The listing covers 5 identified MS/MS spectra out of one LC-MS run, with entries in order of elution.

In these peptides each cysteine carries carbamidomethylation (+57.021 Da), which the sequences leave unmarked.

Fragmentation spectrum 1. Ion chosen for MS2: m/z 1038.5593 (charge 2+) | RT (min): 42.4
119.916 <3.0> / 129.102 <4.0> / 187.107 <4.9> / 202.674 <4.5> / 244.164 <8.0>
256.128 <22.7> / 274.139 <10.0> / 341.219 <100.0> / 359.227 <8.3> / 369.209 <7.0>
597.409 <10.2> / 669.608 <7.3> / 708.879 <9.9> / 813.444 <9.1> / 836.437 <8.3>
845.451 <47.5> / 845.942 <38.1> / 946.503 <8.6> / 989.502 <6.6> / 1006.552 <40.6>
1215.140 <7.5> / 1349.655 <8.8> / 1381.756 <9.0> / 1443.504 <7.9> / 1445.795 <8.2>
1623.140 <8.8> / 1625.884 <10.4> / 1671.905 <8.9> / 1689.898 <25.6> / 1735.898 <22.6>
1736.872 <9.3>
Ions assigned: y2 (244.164), y3 (341.219), y5 (597.409), y13 (1445.795), y15 (1689.898), y15^2 (845.451), b2 (187.107), b3 (274.139), b9 (946.503), b16 (1735.898), y1-18 (129.102), y15-64 (1625.884), y15-18 (1671.905), y15-18^2 (836.437), b3-18 (256.128), b4-18 (369.209)
Leading candidate: VSSLPFSVEALM(ox)SDKKPPK
Estimated confidence: strong, 90%

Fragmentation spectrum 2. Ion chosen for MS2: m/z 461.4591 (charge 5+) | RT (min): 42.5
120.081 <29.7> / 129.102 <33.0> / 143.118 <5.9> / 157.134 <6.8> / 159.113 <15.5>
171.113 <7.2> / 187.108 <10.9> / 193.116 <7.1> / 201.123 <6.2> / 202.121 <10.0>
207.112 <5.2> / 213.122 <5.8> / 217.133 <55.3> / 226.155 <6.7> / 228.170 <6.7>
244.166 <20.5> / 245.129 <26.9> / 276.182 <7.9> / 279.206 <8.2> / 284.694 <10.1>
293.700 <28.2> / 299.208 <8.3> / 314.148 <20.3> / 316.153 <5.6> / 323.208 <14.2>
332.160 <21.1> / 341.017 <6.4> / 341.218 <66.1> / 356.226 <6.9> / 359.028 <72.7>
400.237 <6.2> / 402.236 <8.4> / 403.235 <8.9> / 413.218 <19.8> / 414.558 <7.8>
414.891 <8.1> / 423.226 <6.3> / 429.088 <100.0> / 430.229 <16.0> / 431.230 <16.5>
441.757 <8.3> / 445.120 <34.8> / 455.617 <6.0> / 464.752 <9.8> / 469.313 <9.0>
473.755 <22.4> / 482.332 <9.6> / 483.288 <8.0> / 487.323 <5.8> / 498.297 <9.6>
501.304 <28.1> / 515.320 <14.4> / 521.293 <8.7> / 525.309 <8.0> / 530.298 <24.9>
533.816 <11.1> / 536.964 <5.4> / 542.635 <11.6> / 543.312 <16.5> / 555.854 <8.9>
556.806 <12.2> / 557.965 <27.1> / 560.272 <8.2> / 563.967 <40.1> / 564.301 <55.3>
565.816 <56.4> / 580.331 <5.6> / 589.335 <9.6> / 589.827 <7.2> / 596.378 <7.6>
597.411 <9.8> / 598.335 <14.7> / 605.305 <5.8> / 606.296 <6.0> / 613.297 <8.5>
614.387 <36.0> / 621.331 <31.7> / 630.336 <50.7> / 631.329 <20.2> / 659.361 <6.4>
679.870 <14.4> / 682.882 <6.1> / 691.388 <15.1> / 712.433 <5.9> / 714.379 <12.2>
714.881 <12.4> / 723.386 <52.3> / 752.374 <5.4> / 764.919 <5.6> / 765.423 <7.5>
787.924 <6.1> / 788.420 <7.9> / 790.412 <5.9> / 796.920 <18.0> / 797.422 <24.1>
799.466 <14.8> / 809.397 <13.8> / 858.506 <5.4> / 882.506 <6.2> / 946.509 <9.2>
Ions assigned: y2 (244.166), y3 (341.218), y3^2 (171.113), y4 (469.313), y5 (597.411), y5^2 (299.208), y6 (712.433), y7 (799.466), y7^2 (400.237), y8 (946.509), y8^2 (473.755), y9^2 (530.298), y10^2 (565.816), y11^2 (630.336), y12^2 (679.870), y13^2 (723.386), y14^2 (796.920), y15^3 (563.967), b2 (228.170), b5 (501.304), b6 (614.387), b7^2 (356.226), b8 (858.506), y1-18 (129.102), y2-18 (226.155), y3-18 (323.208), y8-64 (882.506), y8-64^2 (441.757), y9-64^2 (498.297), y9-18^2 (521.293), y10-64^2 (533.816), y10-18^2 (556.806), y11-64^2 (598.335), y11-18^2 (621.331), y13-64^2 (691.388), y13-18^2 (714.379), y14-64^2 (764.919), b5-18 (483.288), b6-18 (596.378), int(VS-28) (159.113), int(VS) (187.108), int(SL) (201.123), int(PF-28) (217.133), int(PF) (245.129), int(PFS-18) (314.148), int(SVE) (316.153), int(PFS) (332.160), int(KVSS) (402.236), int(PFSV) (431.230), int(PFSVE) (560.272), immonium F (120.081), y15^3 iso1 (564.301), y13-18^2 iso1 (714.881), y14-64^2 iso1 (765.423), y14^2 iso1 (797.422)
Leading candidate: VKVSSLPFSVEALM(ox)SDKKPPK
Estimated confidence: very strong, 99%

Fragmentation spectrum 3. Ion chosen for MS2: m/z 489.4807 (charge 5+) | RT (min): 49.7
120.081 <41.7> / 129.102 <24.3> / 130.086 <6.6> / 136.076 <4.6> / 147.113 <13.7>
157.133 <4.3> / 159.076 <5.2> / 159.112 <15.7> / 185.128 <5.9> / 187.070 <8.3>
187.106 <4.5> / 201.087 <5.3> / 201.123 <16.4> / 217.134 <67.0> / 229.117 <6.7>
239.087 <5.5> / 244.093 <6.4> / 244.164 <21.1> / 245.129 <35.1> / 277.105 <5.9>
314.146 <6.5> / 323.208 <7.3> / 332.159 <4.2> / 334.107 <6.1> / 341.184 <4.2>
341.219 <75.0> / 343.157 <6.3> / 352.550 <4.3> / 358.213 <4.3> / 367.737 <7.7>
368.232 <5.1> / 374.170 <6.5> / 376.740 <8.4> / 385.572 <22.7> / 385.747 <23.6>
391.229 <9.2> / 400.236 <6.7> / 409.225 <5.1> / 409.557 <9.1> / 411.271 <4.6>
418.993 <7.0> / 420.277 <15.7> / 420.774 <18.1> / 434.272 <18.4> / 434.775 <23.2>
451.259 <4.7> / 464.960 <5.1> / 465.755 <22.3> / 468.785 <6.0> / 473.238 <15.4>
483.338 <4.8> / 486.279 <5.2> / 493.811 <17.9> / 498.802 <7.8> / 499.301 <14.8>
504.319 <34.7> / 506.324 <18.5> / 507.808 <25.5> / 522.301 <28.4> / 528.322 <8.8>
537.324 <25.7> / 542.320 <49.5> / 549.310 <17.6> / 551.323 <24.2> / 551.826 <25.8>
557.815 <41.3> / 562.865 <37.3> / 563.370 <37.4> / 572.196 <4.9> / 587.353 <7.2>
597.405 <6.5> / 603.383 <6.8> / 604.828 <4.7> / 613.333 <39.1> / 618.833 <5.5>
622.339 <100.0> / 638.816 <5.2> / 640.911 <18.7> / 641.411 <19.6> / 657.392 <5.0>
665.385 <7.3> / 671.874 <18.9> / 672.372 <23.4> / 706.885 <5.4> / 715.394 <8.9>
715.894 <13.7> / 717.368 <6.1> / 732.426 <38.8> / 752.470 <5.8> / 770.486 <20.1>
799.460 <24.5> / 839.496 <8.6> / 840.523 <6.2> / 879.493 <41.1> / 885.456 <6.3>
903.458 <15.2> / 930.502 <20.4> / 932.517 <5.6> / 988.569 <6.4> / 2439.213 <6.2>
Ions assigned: y1 (147.113), y2 (244.164), y3 (341.219), y5 (597.405), y7 (799.460), y7^2 (400.236), y8 (930.502), y8^2 (465.755), y9^2 (522.301), y10^2 (557.815), y11^2 (622.339), y12^2 (671.874), y13^2 (715.394), b4 (483.338), b6 (657.392), b7 (770.486), b7^2 (385.747), b8^2 (434.272), b9^2 (507.808), b10^2 (551.323), b12^2 (665.385), y1-18 (129.102), y1-17 (130.086), y3-18 (323.208), y7-18^2 (391.229), y10-17^2 (549.310), y11-18^2 (613.333), y13-17^2 (706.885), b2-17^2 (120.081), b7-18 (752.470), b7-18^2 (376.740), b9-18^2 (498.802), b9-17^2 (499.301), b10-18^2 (542.320), int(AL-28) (157.133), int(VS-28) (159.112), int(AL) (185.128), int(VS) (187.106), int(EA) (201.087), int(SL) (201.123), int(PF-28) (217.134), int(VE) (229.117), int(PF) (245.129), int(PFS) (332.159), int(MSD) (334.107), int(LPF) (358.213), b10^2 iso1 (551.826), y12^2 iso1 (672.372), y13^2 iso1 (715.894)
Leading candidate: RVKVSSLPFSVEALMSDKKPPK
Estimated confidence: very strong, 99%

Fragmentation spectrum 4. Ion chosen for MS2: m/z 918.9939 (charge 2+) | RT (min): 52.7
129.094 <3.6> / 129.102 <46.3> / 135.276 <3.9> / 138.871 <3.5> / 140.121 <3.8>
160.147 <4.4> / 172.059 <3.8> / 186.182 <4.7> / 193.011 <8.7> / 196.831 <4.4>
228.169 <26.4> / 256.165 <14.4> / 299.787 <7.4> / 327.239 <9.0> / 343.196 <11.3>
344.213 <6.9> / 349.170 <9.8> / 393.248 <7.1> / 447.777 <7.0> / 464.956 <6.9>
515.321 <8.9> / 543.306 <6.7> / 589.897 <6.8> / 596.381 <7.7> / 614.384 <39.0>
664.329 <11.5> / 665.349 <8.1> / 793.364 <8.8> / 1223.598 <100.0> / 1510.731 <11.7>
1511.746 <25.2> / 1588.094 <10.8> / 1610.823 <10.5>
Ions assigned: y3 (349.170), y6 (664.329), y7 (793.364), y11 (1223.598), y14 (1510.731), b2 (228.169), b3 (327.239), b6 (614.384), y1-18 (129.102), b6-18 (596.381)
Leading candidate: VKVSSLPFSVEALMSDK
Estimated confidence: strong, 90%

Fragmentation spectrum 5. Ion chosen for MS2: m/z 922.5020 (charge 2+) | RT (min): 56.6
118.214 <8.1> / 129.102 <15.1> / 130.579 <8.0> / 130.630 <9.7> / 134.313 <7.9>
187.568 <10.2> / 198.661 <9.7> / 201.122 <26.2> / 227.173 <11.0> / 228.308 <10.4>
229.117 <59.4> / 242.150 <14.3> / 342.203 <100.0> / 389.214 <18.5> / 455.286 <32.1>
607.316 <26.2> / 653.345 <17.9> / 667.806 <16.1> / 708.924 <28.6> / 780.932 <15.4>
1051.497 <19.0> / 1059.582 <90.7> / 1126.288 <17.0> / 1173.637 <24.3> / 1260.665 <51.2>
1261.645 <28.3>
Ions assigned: y4 (389.214), y6 (607.316), y10 (1059.582), y11 (1173.637), y12 (1260.665), b2 (229.117), b3 (342.203), b4 (455.286), y1-18 (129.102), b6-17 (653.345), a2 (201.122), int(II) (227.173), int(LQ) (242.150)
Leading candidate: DIILQSNPLLEAFGNAK selected as M+1
Estimated confidence: strong, 90%

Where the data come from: The origin of the sample is Homo sapiens. Digestion of the proteins employed trypsin. The method of fragmentation was HCD.